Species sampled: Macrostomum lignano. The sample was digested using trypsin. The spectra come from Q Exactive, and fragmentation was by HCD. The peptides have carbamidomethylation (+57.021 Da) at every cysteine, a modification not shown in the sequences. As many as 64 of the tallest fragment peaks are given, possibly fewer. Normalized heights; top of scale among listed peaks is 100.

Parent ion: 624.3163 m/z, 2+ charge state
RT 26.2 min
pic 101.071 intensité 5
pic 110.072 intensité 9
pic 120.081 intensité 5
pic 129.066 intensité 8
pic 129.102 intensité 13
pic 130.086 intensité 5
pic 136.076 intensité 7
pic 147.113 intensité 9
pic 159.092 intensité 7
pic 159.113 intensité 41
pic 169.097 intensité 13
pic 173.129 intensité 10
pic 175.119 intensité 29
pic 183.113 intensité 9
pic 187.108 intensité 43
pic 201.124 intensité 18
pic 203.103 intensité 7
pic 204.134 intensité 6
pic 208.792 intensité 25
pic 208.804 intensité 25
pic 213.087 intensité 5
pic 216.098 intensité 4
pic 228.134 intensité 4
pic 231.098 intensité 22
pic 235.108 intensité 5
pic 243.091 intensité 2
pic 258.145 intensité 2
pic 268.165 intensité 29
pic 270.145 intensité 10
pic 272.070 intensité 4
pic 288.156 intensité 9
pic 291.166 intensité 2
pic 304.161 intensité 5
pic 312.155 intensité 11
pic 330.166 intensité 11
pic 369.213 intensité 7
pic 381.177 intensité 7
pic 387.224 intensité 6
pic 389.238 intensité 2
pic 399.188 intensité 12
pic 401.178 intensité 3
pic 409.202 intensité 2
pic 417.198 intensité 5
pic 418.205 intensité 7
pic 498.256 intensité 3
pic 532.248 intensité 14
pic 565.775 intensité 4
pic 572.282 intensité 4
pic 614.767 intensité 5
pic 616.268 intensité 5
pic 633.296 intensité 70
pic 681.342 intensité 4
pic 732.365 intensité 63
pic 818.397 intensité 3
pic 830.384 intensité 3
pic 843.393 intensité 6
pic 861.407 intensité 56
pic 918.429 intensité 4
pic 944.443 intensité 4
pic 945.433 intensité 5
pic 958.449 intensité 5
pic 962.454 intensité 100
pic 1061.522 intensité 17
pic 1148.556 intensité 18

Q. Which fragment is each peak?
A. y1 +R = 175.12 | y2 +E = 304.16 | y3 +N = 418.21 | y4 +N = 532.25 | y5 +T = 633.30 | y6 +V = 732.37 | y7 +E = 861.41 | y8 +T = 962.45 | y9 +V = 1061.52 | y10 +S = 1148.56 | b2 +VS = 187.11 | b4 +VT = 387.22 | y3-NH3 = 401.18 | y5-NH3 = 616.27 | y7-H2O = 843.39 | y8-H2O = 944.44 | y8-NH3 = 945.43 | y10-H2O 2+ = 565.78 | b2-H2O = 169.10 | b3-H2O = 268.17 | b4-H2O = 369.21 | b5-H2O = 498.26 | a2 = 159.11 | VT-CO internal = 173.13 | VT-H2O internal = 183.11 | VT internal = 201.12 | TE-CO internal = 203.10 | TE-H2O internal = 213.09 | TN internal = 216.10 | TE internal = 231.10 | SVT-H2O internal = 270.15 | SVT internal = 288.16 | VTE-H2O internal = 312.16 | VTE internal = 330.17 | SVTE internal = 417.20

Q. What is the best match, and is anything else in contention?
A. {"VSVTEVTNNER": "firm, 99%"}

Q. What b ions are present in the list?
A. b2 and b4.

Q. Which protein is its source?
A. Adhesion protein 2 (A0A411ACY6), residues 2036 to 2046; the same sequence is also encoded elsewhere (other genes: 6).

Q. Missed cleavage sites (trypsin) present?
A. No.

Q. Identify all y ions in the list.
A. y1, y2, y3, y4, y5, y6, y7, y8, y9 and y10.